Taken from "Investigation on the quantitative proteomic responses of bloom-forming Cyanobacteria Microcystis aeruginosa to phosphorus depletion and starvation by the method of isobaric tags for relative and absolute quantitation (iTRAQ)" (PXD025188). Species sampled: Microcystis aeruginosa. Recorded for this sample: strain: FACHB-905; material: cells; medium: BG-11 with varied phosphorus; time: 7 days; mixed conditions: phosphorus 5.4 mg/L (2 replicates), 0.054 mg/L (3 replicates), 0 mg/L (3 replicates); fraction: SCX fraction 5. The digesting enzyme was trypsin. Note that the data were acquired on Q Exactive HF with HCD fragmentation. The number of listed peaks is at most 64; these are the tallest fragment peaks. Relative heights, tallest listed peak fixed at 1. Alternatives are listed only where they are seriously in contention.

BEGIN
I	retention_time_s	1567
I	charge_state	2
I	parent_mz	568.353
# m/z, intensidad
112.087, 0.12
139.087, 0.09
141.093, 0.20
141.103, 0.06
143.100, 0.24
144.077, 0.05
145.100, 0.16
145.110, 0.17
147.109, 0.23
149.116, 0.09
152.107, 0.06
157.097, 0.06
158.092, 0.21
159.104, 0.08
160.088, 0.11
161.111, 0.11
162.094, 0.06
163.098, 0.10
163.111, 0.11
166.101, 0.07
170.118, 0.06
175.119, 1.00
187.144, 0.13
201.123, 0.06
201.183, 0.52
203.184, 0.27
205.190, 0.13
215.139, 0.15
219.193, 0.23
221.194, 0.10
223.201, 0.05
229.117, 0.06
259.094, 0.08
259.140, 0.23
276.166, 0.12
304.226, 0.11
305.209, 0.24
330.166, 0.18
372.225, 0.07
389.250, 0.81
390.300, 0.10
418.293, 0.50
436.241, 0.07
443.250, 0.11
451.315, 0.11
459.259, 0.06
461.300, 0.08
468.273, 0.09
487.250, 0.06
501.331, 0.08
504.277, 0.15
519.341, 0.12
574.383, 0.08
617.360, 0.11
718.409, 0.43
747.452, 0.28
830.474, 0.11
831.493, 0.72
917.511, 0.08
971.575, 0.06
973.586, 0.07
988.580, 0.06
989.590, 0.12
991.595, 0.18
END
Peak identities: {"Imm-R-NH3": 112.09, "y1-NH3": 158.09, "y1": 175.12, "y2-NH3": 259.14, "y2": 276.17, "TID internal": 330.17, "y3-NH3": 372.23, "y3": 389.25, "a1": 390.30, "b1": 418.29, "TIDI internal": 443.25, "y4-NH3": 487.25, "b2-H2O": 501.33, "y4": 504.28, "b2": 519.34, "y5": 617.36, "y6": 718.41, "b4": 747.45}
Assignment: (itraq8)-ITIDITR
Probability: 0.99
PTMs: an iTRAQ 8-plex tag on the N-terminus
Chemical formula: C43[13C]7H90N13[15N]O15
Monoisotopic mass: 1134.6915 Da
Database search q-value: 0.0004
Observed mass: 1134.691 Da
Order not shown by the fragments: none